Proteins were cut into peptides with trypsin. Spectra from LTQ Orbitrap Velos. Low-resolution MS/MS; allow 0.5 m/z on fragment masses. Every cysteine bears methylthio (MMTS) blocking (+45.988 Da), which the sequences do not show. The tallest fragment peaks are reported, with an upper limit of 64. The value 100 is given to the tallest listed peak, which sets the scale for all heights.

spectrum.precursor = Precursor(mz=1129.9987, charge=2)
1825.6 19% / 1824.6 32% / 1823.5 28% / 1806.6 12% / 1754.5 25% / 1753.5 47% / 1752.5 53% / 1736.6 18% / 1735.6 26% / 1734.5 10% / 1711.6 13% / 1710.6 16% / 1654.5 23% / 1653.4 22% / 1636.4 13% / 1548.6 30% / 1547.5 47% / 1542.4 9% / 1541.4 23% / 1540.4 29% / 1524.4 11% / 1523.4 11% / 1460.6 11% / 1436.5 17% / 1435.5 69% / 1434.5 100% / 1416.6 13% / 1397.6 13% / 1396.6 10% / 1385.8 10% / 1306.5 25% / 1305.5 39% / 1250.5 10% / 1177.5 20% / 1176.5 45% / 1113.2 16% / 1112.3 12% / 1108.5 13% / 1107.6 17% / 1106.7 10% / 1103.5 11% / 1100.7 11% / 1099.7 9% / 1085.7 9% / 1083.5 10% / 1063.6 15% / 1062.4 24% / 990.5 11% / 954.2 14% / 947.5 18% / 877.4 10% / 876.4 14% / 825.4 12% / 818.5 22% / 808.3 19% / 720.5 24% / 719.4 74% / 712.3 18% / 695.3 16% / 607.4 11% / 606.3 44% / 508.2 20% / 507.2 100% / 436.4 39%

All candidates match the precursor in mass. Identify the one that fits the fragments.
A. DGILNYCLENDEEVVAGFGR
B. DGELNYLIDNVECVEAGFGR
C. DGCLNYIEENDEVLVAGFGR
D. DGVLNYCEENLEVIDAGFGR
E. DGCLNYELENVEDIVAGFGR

It is C, DGCLNYIEENDEVLVAGFGR. Matched b and y ions per candidate: 8 for A, 6 for B, 21 for C, 5 for D and 17 for E.

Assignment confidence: 90%
Matched peaks: {"436.4": "y4", "507.2": "y5", "606.3": "y6", "719.4": "y7", "818.5": "y8", "947.5": "y9", "1062.4": "y10", "1176.5": "y11", "1305.5": "y12", "1434.5": "y13", "1547.5": "y14", "1710.6": "y15", "712.3": "b6", "825.4": "b7", "954.2": "b8", "1083.5": "b9", "1540.4": "b13", "1653.4": "b14", "1752.5": "b15", "1823.5": "b16", "1416.6": "y13-H2O", "1523.4": "b13-NH3", "1636.4": "b14-NH3", "1734.5": "b15-H2O", "1735.6": "b15-NH3", "1806.6": "b16-NH3 or y16-H2O", "508.2": "y5 M+1", "607.4": "y6 M+1", "720.5": "y7 M+1", "1063.6": "y10 M+1", "1177.5": "y11 M+1", "1306.5": "y12 M+1", "1435.5": "y13 M+1", "1524.4": "b13-NH3 M+1", "1541.4": "b13 M+1", "1548.6": "y14 M+1", "1654.5": "b14 M+1", "1711.6": "y15 M+1", "1736.6": "b15-NH3 M+1", "1753.5": "b15 M+1"}